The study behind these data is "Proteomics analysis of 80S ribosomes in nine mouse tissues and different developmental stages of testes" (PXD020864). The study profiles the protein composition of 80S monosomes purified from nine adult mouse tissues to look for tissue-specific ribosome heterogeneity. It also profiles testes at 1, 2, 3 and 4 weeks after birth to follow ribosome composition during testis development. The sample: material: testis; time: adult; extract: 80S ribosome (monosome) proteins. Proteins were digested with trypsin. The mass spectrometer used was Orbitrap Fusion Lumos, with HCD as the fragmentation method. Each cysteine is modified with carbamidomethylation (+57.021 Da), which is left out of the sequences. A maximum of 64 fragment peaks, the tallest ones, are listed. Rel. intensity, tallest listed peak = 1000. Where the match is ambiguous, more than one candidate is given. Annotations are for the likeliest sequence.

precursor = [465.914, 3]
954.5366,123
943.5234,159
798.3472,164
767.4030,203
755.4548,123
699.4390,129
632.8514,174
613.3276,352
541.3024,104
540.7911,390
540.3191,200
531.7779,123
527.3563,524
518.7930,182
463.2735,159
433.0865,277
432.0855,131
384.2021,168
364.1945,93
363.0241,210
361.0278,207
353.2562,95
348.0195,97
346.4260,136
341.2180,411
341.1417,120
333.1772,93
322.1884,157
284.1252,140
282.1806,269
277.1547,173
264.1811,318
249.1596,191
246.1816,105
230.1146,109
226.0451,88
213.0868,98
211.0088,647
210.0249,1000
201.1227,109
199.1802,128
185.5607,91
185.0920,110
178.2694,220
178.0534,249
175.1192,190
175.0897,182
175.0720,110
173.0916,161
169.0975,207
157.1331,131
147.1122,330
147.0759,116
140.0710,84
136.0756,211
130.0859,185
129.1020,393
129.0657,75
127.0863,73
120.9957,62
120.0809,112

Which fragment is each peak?
y1 +K at 147.1122; y2 +V at 246.1816; y5 +PAL at 527.3563; y5(2+) at 264.1811; y7 +TA at 699.4390; y9 +ED at 943.5234; y10(2+) +H at 540.7911; y12(2+) +AL at 632.8514; b7 at 798.3472; y1-H2O at 129.1020; y1-NH3 at 130.0859; y7-H2O(2+) at 341.2180; y10-H2O(2+) at 531.7779; a2 at 175.0897; internal PAL at 282.1806; internal ALH at 322.1884

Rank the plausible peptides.
MALHEDTAPALVK
Confidence: high
Other contenders: none

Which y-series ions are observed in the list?
y1, y2, y5, y7, y9, y10 and y12.

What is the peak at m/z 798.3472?
The signal at m/z 798.3472 is annotated b7: the first 7 residues (MALHEDT), charge 1+.

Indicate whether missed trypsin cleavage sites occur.
None were missed.